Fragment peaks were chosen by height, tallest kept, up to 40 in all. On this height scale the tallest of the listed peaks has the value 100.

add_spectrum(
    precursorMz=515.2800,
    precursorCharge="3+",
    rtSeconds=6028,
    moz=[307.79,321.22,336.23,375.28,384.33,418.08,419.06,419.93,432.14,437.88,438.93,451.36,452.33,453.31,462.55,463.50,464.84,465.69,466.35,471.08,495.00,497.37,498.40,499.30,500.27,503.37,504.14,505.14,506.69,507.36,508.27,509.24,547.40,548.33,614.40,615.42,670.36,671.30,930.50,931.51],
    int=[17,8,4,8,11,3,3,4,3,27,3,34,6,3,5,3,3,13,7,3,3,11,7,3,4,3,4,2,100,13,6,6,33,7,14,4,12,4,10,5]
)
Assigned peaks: [(451.36, "y1"), (614.40, "y2"), (307.79, "y2^2"), (437.88, "y4^2"), (670.36, "b3"), (384.33, "b4^2"), (930.50, "b5"), (465.69, "b5^2"), (547.40, "b6^2"), (452.33, "y1+i"), (615.42, "y2+i"), (671.30, "b3+i"), (931.51, "b5+i")]
Candidate: [TMTpro]-DYSPYYK[TMTpro] 0.95
Formula: C61[13C]14H108N10[15N]4O20
Share of listed intensity explained: 46%
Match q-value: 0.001
Source protein: Keratin, type I cytoskeletal 13 (KRT13, P13646)
Protein positions: 151-157
Species: Homo sapiens

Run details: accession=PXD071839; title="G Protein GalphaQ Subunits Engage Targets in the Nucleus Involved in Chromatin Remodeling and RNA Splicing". This sample is of Homo sapiens origin. Recorded for this sample: strain: HEK293A; material: cells; extract: streptavidin pulldown of biotinylated proteins; multiplexed conditions: Galphaq(Q209L)-TurboID, Galphaq(wild type)-TurboID, TurboID-CaaX control. Protein cleavage by trypsin. Acquisition: CID on Orbitrap Fusion. The fragment scans are low resolution (about ±0.5 m/z).